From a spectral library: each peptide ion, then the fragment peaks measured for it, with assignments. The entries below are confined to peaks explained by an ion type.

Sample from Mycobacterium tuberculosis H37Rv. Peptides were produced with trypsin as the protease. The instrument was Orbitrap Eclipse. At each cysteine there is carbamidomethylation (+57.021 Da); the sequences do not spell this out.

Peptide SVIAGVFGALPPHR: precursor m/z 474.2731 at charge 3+
1050.5852/6 (y10)
894.4958/36 (y8)
747.4285/39 (y7)
690.4053/10 (y6)
619.3680/14 (y5)
506.2851/100 (y4)
489.2616/12 (y4-NH3)
488.2765/6 (y4-H2O)
409.2318/18 (y3)
312.1801/5 (y2)
300.1930/5 (b3)
276.1350/10 (FGA internal)
253.6461/13 (y4(2+))
242.1504/15 (IAG internal)
235.1185/4 (PH internal)
228.1346/6 (AGV internal)
205.0973/5 (FG internal)
187.1081/17 (b2)
185.1293/9 (IA internal)
175.1193/30 (y1)
159.1129/71 (a2)
157.1337/9 (IA-CO internal)
120.0810/40 (immonium F)
110.0713/19 (immonium H)
P(correct): 99%

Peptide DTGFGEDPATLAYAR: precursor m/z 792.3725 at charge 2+
1163.5676/30 (y11)
1106.5433/8 (y10)
977.5046/23 (y9)
862.4788/100 (y8)
845.4557/4 (y8-NH3)
765.4230/6 (y7)
694.3879/8 (y6)
593.3400/7 (y5)
480.2548/8 (y4)
449.1672/5 (FGED internal)
409.2196/7 (y3)
302.0957/4 (GED internal)
274.1028/4 (b3)
256.0927/26 (b3-H2O)
246.1561/6 (y2)
217.0815/5 (b2)
213.0869/8 (DP internal)
205.0976/5 (GF internal)
199.0712/12 (b2-H2O)
189.0870/5 (a2)
187.0707/5 (GE internal)
177.1018/10 (GF-CO internal)
175.1185/16 (y1)
169.0966/8 (PA internal)
141.1017/6 (PA-CO internal)
136.0754/4 (immonium Y)
120.0805/16 (immonium F)
P(correct): 99%

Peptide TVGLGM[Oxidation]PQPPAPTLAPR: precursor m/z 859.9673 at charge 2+
1348.6964/8 (y13)
1144.6476/100 (y11)
919.5382/87 (y9)
822.4788/12 (y8)
654.3934/8 (y6)
575.2881/7 (b6)
572.8352/8 (y11(2+))
557.2734/12 (b6-H2O)
460.2743/24 (y9(2+))
410.2407/7 (b5-H2O)
375.1723/12 (GLGM[Oxidation] internal)
272.1720/12 (y2)
258.1445/13 (b3)
240.1328/6 (b3-H2O)
228.1350/10 (GLG internal)
226.1188/22 (PQ internal)
175.1188/13 (y1)
173.1284/8 (a2)
P(correct): 99%

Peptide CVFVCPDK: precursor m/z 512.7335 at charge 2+
864.4256/8 (y7)
765.3572/71 (y6)
618.2916/17 (y5)
519.2230/38 (y4)
503.7292/4 (prec-H2O(2+))
502.2007/7 (y4-NH3)
501.2118/6 (y4-H2O)
407.1747/14 (b3)
373.1160/5 (CPD internal)
359.1927/54 (y3)
341.1847/4 (y3-H2O)
262.1390/6 (y2)
260.1065/21 (b2)
247.1444/4 (VF internal)
232.1116/100 (a2)
219.1492/9 (VF-CO internal)
213.0870/4 (PD internal)
147.1129/8 (y1)
133.0431/12 (a1)
130.0861/5 (y1-NH3)
129.1023/7 (y1-H2O)
120.0810/13 (immonium F)
P(correct): 99%